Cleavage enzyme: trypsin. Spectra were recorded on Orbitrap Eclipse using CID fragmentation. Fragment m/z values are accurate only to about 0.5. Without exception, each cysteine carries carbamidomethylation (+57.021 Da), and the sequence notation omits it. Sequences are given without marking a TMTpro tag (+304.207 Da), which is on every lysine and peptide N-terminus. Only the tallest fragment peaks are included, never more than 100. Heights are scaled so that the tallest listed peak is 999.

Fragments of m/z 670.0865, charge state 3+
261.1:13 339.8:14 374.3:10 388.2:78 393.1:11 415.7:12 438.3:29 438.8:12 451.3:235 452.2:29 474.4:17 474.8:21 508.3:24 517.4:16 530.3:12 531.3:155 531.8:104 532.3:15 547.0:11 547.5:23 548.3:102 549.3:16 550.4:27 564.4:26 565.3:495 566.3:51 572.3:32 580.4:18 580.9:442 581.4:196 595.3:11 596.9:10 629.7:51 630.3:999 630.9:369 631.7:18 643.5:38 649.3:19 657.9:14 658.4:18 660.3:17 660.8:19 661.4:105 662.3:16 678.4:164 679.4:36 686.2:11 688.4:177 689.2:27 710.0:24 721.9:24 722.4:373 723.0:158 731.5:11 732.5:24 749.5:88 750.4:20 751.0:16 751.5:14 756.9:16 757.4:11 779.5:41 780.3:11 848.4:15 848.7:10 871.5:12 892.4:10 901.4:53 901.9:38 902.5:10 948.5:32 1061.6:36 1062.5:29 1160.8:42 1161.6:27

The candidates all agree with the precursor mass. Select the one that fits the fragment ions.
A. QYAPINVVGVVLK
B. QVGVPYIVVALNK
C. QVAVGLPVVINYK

B, i.e. QVGVPYIVVALNK. Looking at matched b and y ions, we get 3 for A, 15 for B and 2 for C.

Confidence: high
Peaks accounted for: 451.3 y1+, 565.3 y2+, 678.4 y3+, 749.5 y4+, 688.4 b4+, 948.5 b6+, 1061.6 b7+, 531.8 b7++, 1160.8 b8+, 580.9 b8++, 630.3 b9++, 722.4 b11++, 548.3 y2-NH3+, 732.5 y4-NH3+, 661.4 y3-NH3+ or y9++, 452.2 y1+ 13C, 549.3 y2-NH3+ 13C, 566.3 y2+ 13C, 679.4 y3+ 13C, 689.2 b4+ 13C, 750.4 y4+ 13C, 1062.5 b7+ 13C